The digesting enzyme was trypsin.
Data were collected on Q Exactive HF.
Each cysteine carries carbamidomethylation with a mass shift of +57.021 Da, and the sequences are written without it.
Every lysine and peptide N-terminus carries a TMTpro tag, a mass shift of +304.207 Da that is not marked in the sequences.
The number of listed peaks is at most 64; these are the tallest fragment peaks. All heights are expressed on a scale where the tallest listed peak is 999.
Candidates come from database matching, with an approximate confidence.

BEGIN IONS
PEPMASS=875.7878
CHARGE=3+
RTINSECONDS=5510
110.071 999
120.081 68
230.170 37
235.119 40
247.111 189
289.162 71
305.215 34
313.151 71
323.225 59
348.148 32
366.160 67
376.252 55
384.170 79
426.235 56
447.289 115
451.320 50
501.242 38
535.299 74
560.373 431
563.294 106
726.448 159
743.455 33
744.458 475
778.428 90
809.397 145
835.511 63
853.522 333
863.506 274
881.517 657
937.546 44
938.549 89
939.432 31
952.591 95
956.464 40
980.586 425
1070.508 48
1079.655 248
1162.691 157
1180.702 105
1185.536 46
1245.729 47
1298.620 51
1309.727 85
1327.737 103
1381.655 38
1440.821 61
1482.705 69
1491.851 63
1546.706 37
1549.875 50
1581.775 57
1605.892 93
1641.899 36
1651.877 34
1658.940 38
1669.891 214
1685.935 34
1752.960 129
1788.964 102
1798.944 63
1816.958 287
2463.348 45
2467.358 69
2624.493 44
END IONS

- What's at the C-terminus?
  The residue is methionine (M).

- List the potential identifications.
  AALPSHVVTM(ox)LDNFPTNLHPM, 0.99

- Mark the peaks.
  110.071 imm H, 120.081 imm F, 235.119 HP internal, 247.111 y2, 305.215 intact tag, 313.151 PTN internal, 366.160 y3-18, 376.252 b1, 384.170 y3, 426.235 PTNL internal, 447.289 b2, 560.373 b3, 563.294 PTNLH internal, 726.448 b5-18, 744.458 b5, 778.428 b12^2, 809.397 y7, 853.522 a6, 863.506 b6-18, 881.517 b6, 939.432 y8-17, 952.591 a7, 956.464 y8, 980.586 b7, 1070.508 y9, 1079.655 b8, 1162.691 b9-18, 1180.702 b9, 1185.536 y10, 1298.620 y11, 1309.727 b10-18, 1327.737 b10, 1381.655 y12-64, 1440.821 b11, 1482.705 y13-64, 1491.851 b12-64, 1546.706 y13, 1581.775 y14-64, 1605.892 b13-64, 1641.899 a13, 1651.877 b13-18, 1669.891 b13, 1752.960 b14-64, 1788.964 a14, 1798.944 b14-18, 1816.958 b14